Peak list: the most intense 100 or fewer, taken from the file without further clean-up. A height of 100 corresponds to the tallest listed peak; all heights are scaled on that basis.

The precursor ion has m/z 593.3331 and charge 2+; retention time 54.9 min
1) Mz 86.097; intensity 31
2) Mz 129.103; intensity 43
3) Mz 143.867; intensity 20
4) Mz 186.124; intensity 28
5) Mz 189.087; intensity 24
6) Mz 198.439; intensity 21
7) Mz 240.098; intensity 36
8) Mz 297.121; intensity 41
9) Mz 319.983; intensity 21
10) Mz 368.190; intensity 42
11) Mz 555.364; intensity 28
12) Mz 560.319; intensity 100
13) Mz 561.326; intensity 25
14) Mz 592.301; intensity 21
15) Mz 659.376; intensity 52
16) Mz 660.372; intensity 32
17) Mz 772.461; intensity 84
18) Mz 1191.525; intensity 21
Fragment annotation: 86.097 -> imm L/I; 240.098 -> b2-H2O; 297.121 -> b3-H2O; 560.319 -> y6; 561.326 -> y6 13C; 659.376 -> y7; 772.461 -> y8
Interpretation: EQGVLVGVATGR (confidence 0.90)
Error: +0.3 ppm
Matched intensity: 55%
Bonds covered: 3 of 11
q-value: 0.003
Measured neutral mass: 1184.652 Da
Stretches of unproven order: E1-V4, G7-R12

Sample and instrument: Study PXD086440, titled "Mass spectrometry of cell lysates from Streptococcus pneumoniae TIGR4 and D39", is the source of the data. Species listed for the study: Streptococcus pneumoniae TIGR4 and Streptococcus pneumoniae D39. Digestion: trypsin. MS used: Q Exactive HF.